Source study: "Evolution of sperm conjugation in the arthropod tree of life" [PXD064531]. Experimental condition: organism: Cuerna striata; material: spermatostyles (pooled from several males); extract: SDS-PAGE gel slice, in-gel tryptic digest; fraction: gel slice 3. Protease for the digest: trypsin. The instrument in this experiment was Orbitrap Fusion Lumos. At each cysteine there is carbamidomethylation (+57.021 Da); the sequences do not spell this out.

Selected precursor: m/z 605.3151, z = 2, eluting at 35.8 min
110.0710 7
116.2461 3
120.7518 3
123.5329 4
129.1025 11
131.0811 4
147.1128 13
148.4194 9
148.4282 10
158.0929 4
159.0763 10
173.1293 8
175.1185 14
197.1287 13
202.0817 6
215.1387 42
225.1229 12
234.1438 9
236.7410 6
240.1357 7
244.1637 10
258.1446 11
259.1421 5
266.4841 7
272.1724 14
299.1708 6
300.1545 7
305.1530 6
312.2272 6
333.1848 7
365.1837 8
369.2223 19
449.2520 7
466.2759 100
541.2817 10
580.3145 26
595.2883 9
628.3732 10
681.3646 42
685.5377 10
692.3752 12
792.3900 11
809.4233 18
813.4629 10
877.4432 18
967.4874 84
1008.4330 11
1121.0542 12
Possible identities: {"EIGTQTNPPPR": "99%"}
Elemental formula: C51H84N16O18
Bond coverage: 9 of 10
Order taken from the database: E1-I2
Interpreted peaks: y1 (175.1185) | y2 (272.1724) | y3 (369.2223) | y4 (466.2759) | y5 (580.3145) | y6 (681.3646) | y7 (809.4233) | y9 (967.4874) | b3 (300.1545) | y1-NH3 (158.0929) | y4-NH3 (449.2520) | y7-NH3 (792.3900) | b2-H2O (225.1229) | a2 (215.1387) | int. GT-CO (131.0811) | int. GT (159.0763)